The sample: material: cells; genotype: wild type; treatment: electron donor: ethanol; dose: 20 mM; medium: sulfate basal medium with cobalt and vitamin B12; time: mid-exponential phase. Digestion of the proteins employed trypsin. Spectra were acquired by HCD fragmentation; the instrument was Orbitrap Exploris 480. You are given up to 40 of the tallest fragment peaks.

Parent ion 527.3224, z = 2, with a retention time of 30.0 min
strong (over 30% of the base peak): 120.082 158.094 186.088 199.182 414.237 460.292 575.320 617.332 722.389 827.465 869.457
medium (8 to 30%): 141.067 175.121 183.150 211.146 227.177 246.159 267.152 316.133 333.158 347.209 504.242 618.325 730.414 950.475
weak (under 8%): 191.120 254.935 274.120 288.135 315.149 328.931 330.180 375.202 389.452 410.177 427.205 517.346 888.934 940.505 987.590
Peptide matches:
1. IIPLLEEAR: 99%
PTMs: none
Precursor error: +6.9 ppm
Matched intensity: 39%
Ions assigned:
- y_1, 175.121
- y_2, 246.159
- y_3, 375.202
- y_4, 504.242
- y_5, 617.332
- y_6, 730.414
- y_7, 827.465
- y_7^2, 414.237
- b_2, 227.177
- y_1-17, 158.094
- a_2, 199.182
Likely also present: NAFFDITAR [z=2] - b_2 186.088, b_3 333.158, y_3 347.209, y_4 460.292, y_5 575.320, y_6 722.389, y_7 869.457